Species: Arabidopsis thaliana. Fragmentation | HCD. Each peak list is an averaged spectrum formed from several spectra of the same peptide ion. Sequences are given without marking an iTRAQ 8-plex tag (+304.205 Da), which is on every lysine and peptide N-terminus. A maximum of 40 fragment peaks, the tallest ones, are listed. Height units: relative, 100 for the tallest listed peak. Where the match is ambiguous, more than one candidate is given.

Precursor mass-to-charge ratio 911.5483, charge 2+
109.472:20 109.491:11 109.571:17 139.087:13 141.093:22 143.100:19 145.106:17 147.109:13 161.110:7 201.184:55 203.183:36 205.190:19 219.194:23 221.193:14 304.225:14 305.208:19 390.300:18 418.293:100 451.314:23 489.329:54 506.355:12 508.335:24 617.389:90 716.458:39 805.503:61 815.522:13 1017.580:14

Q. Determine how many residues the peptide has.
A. 12 residues.

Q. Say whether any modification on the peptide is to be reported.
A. No modification to report.

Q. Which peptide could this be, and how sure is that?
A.
* LAQVVSDPSLGK, 99%

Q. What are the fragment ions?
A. {"305.208": "cleaved tag", "390.300": "a1", "418.293": "b1", "451.314": "y1", "489.329": "b2", "508.335": "y2", "617.389": "b3", "716.458": "b4", "805.503": "y5", "815.522": "b5", "1017.580": "b7"}

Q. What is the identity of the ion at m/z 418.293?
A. m/z 418.293, ion b1, the first residue (L), charge 1+.

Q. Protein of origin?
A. Protochlorophyllide reductase C, chloroplastic (PORC, O48741), residues 348 to 359.

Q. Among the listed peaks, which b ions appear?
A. b1, b2, b3, b4, b5 and b7.

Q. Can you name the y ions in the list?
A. y1, y2 and y5.